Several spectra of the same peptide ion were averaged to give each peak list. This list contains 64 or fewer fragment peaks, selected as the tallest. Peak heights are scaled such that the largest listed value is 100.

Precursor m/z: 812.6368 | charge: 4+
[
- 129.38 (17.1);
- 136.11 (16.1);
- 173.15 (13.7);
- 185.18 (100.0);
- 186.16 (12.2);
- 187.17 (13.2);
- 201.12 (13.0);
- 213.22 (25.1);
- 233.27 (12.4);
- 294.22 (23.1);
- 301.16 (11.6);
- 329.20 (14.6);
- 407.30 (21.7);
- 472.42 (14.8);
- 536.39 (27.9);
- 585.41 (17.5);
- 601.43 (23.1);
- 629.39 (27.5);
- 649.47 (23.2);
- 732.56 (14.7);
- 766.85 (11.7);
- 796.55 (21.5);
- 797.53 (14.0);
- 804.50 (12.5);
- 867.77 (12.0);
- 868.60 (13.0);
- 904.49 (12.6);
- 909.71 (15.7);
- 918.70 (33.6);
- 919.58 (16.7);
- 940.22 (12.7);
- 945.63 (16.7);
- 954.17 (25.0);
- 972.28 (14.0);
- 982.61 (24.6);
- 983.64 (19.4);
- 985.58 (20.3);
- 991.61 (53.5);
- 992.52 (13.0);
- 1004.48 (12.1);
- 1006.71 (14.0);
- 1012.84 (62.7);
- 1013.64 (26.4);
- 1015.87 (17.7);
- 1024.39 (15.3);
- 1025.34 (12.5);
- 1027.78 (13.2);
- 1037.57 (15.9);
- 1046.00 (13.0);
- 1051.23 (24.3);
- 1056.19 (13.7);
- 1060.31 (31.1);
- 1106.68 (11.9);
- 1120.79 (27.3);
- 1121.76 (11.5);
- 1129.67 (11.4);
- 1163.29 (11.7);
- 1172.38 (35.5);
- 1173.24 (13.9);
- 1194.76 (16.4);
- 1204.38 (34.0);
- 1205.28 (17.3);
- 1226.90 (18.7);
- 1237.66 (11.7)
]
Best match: LVSLQYHPESSPGPHDSDTAFGEFIELM[Oxidation]K - probable, 90%
Modifications: oxidation on M28 | Residues whose order the peaks leave open: L1-V2, S3-H7, P8-A20, G22-E23, M28-K29
Fragment annotation:
  136.11 Imm-Y
  185.18 a2
  213.22 b2
  294.22 y2
  407.30 y3
  536.39 y4
  649.47 y5
  796.55 y6
  797.53 y6 isotope
  982.61 y8
  983.64 y8 isotope
  1012.84 y27+++
  1051.23 b20-H2O++
  1060.31 b20++
  1129.67 y9
  1204.38 y22++
  1226.90 b23++

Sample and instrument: The sample was obtained from Zea mays. Tandem mass spectra were obtained by HCD. MS2 resolution: low (0.5 m/z tolerance).